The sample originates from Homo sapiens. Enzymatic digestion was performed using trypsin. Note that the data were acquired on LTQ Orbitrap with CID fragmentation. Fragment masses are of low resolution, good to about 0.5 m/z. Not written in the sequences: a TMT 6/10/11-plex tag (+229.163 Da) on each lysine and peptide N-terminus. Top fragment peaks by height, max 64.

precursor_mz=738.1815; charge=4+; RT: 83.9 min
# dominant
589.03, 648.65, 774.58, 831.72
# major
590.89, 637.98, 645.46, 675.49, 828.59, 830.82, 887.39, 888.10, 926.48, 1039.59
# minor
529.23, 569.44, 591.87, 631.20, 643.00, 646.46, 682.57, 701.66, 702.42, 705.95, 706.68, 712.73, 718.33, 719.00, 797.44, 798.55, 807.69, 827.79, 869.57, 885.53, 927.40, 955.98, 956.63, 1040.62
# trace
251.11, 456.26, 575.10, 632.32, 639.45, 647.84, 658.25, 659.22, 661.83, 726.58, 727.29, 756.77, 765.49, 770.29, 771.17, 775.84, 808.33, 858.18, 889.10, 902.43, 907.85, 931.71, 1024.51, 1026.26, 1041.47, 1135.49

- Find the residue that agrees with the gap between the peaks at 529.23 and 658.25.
  Gap: 129.02 | Match: glutamate (E) | Residue mass: 129.04

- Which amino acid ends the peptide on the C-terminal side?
  Arginine, symbol R.

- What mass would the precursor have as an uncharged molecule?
  Taking the proton mass 1.00728 off the m/z and then multiplying by 4 gives 2948.697 Da.

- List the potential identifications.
  LIILDEIHLLHDDRGPVLEALVAR
ID confidence: 99%
Lower-ranked matches: -

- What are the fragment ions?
  m/z 456.26: b2
m/z 529.23: y5
m/z 569.44: b3
m/z 589.03: b8^2
m/z 590.89: y11^2 or b13^3
m/z 637.98: y17^3
m/z 645.46: b9^2
m/z 648.65: y12^2
m/z 658.25: y6
m/z 675.49: y18^3
m/z 682.57: b4
m/z 702.42: b10^2
m/z 705.95: y13^2
m/z 774.58: y14^2
m/z 797.44: b5
m/z 798.55: b5 isotope
m/z 827.79: b12^2
m/z 830.82: y15^2
m/z 831.72: b20^3
m/z 885.53: b13^2
m/z 887.39: y16^2
m/z 926.48: b6
m/z 927.40: b6 isotope
m/z 955.98: y17^2
m/z 1024.51: y10
m/z 1039.59: b7